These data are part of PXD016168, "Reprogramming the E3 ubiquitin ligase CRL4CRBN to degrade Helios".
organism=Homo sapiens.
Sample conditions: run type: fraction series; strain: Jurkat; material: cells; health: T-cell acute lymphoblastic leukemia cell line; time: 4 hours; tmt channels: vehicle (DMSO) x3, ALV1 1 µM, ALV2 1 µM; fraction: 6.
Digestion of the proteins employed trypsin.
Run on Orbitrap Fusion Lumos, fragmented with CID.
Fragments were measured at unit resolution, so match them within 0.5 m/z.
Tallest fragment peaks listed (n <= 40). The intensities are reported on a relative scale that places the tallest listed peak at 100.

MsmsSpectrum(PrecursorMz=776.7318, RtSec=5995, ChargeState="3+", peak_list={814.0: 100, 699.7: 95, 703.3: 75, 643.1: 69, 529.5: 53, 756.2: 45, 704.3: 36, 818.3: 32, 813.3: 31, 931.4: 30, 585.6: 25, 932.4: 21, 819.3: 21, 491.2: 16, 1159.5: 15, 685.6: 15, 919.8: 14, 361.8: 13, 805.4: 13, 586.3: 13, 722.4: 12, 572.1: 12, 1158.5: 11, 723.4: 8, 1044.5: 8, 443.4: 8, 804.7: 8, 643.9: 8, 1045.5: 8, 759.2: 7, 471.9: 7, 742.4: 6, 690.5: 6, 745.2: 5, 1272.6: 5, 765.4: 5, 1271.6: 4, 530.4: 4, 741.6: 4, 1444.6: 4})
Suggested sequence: (+229.16)-ANLGHYGDINLLDPDTSQR (confidence 0.99)
Mods: a TMT 6/10/11-plex tag on the N-terminus
Error: +1.2 ppm
Cleavages seen: 10 of 18
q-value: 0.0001
Organism: Homo sapiens
Ions assigned: {"y4+": 491.2, "y6+": 703.3, "y7+": 818.3, "y8+": 931.4, "y9+": 1044.5, "y10+": 1158.5, "y11+": 1271.6, "b5+": 722.4, "b5++": 361.8, "b6++": 443.4, "b7++": 471.9, "b8++": 529.5, "b9++": 585.6, "b10++": 643.1, "b11++": 699.7, "b12++": 756.2, "b13++": 813.3, "b15++": 919.8, "b11-H2O++": 690.5, "y6+ iso1": 704.3, "y7+ iso1": 819.3, "y8+ iso1": 932.4}